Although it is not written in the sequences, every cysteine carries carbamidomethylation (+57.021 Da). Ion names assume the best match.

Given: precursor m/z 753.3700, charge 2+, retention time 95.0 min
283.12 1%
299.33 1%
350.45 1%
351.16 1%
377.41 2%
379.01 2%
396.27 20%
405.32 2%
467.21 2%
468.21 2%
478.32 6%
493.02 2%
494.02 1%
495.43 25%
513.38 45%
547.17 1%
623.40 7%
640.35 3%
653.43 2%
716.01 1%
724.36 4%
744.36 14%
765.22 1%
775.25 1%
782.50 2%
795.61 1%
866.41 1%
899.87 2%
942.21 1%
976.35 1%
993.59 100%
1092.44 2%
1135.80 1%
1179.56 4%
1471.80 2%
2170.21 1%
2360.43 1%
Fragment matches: {"405.32": "y3 +TER", "623.40": "y5 +SM", "724.36": "y6 +T", "993.59": "y9 +PTA", "1179.56": "y11 +SV", "513.38": "b6", "782.50": "b9 +PTA", "396.27": "b5-H2O", "495.43": "b6-H2O", "744.36": "prec-H2O++"}
Top candidate: GGLVSVPTATSMTER
Probability: 99%
PTMs: none | Precursor error: -20.0 ppm | Matched intensity: 83% | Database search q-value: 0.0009 | Protein: AMP binding domains-containing protein (dnl_54330, A0A975GIX6) | Protein positions: 123-137 | Protein's organism: Desulfonema limicola | Neutral mass: 1504.725 Da | Order taken from the database: G1-V4, S5-V6, P7-A9, S11-M12, T13-R15

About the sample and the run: Species sampled: Desulfonema limicola str. Jadebusen. Sample conditions: strain: Jadebusen; material: cells; extract: whole-cell urea/thiourea lysate, tryptic in-solution digest (shotgun). The protein sample was treated with trypsin for digestion. Instrument: Bruker Daltonics amaZon series. Fragment masses are of low resolution, good to about 0.5 m/z.